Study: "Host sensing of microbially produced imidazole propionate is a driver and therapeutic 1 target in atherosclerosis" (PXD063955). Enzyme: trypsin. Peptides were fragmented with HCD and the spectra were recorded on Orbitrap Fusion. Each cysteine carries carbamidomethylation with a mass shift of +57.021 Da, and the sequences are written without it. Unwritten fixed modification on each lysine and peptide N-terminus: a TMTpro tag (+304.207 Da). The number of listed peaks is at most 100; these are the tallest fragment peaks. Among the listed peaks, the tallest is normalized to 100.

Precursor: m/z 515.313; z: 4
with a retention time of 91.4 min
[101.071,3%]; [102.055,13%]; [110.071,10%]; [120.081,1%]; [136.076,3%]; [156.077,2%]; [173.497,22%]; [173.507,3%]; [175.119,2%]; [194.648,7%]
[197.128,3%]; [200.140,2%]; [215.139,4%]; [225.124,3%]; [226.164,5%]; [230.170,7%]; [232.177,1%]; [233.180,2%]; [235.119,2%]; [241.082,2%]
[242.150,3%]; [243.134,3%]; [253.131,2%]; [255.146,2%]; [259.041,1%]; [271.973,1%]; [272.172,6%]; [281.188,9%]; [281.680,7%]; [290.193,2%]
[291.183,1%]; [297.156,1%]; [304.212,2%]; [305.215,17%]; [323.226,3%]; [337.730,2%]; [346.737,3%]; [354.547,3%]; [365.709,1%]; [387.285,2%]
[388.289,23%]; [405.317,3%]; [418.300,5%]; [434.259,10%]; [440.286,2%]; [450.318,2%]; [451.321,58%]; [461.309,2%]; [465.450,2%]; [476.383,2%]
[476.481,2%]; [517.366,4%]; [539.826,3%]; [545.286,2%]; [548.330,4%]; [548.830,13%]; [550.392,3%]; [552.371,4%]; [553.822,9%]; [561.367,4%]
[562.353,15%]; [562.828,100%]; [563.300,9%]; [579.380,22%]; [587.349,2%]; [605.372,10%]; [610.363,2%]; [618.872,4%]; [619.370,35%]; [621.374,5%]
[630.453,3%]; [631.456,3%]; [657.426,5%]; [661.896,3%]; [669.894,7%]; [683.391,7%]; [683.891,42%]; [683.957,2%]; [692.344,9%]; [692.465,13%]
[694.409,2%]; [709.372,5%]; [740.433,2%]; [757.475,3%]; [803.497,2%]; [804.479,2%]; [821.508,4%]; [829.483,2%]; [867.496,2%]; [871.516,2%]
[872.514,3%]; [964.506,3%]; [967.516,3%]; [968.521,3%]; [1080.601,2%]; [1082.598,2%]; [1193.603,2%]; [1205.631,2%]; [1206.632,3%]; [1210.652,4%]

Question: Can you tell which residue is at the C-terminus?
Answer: That is lysine (K).

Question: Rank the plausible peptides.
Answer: EEEKLELQK 99%

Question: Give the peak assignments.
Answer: [(101.071, "imm(Q)"), (102.055, "imm(E)"), (215.139, "internal LE-CO"), (225.124, "internal LE-H2O"), (226.164, "y1 2+"), (242.150, "internal LQ"), (243.134, "internal LE"), (281.680, "y2-NH3 2+"), (290.193, "y2 2+"), (305.215, "cleaved tag"), (346.737, "y3 2+"), (434.259, "b1"), (451.321, "y1"), (545.286, "b2-H2O"), (553.822, "b4-H2O 2+"), (561.367, "y2-H2O"), (562.353, "y2-NH3"), (562.828, "b4 2+"), (563.300, "b2"), (579.380, "y2"), (610.363, "b5-H2O 2+"), (619.370, "b5 2+"), (683.891, "b6 2+"), (683.957, "y6 2+"), (692.344, "b3"), (692.465, "y3"), (740.433, "b7 2+"), (803.497, "y4-H2O"), (804.479, "y4-NH3"), (821.508, "y4")]

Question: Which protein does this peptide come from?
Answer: U5 small nuclear ribonucleoprotein 200 kDa helicase (Snrnp200, Q6P4T2), residues 1031 to 1039.